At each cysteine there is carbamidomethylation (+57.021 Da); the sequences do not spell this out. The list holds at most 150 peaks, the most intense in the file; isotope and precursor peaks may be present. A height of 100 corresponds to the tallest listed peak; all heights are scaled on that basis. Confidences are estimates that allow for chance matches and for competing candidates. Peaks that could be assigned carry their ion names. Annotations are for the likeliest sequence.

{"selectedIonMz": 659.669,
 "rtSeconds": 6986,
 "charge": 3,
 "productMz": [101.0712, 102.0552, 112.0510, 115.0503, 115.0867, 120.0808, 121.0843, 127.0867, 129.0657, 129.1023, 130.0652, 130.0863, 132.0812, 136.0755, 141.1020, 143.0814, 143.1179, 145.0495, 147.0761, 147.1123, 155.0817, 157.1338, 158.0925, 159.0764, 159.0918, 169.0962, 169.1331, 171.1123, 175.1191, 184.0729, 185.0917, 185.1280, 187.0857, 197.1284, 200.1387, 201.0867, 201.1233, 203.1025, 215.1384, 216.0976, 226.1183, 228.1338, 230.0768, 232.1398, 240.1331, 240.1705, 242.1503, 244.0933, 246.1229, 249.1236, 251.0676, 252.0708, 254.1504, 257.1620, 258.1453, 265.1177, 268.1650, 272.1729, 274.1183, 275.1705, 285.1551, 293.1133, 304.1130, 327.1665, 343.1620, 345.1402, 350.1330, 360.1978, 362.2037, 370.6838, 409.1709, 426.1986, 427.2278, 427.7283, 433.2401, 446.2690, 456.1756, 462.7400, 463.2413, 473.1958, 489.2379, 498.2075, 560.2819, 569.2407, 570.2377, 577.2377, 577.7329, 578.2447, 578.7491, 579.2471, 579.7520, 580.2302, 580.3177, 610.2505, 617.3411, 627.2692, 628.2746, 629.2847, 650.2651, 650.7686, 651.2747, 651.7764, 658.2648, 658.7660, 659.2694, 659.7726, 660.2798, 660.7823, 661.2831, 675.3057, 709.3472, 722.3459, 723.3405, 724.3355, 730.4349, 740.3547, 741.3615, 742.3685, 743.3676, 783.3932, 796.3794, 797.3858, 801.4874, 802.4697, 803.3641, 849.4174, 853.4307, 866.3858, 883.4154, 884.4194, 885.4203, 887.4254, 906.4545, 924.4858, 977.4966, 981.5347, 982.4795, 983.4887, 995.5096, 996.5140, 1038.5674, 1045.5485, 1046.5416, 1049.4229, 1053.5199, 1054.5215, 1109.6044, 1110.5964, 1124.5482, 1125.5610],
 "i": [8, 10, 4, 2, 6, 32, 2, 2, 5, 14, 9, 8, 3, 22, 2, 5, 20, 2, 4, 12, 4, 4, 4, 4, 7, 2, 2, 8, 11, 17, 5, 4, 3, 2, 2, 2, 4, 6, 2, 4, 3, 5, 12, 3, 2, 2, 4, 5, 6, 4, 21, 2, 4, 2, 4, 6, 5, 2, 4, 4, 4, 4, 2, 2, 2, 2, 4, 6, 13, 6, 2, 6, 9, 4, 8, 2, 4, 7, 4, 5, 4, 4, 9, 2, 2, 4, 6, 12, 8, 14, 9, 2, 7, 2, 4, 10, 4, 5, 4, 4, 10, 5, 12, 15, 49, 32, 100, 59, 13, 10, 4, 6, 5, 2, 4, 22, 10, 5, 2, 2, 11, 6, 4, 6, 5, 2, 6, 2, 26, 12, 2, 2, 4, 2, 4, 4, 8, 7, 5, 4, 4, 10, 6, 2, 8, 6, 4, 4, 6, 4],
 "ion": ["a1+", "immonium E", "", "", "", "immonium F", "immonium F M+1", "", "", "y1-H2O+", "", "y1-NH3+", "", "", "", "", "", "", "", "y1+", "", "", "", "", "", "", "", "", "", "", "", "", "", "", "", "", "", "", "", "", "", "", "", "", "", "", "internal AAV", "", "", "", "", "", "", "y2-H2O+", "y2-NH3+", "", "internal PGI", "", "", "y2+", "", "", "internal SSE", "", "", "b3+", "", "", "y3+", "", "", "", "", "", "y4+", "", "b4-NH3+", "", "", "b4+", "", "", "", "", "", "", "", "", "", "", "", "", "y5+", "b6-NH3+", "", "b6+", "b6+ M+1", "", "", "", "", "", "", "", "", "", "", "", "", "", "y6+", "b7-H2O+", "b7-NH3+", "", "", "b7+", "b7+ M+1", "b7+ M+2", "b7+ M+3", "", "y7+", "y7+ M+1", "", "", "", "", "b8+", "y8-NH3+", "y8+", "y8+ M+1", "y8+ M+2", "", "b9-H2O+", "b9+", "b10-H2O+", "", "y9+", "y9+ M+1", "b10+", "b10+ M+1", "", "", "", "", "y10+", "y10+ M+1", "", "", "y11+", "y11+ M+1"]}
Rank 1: QTDQPGIIAAVSSEFASQK, probability 99%
Mods: none | Calculated mass: 1975.9851 Da | Cleavages seen: 15 of 18 | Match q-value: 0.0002 | From protein: D-3-phosphoglycerate dehydrogenase (D9Q98_005375, A0A9D4YW19) | Location: 542-560 | Residues the ladder does not order: Q1-D3, P5-G6

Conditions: The analysed material came from Chlorella vulgaris. Experimental condition: material: whole cells; treatment: spark discharge; extract: pellet; time: directly processed. The protein sample was treated with trypsin for digestion. Run on Q Exactive, fragmented with HCD.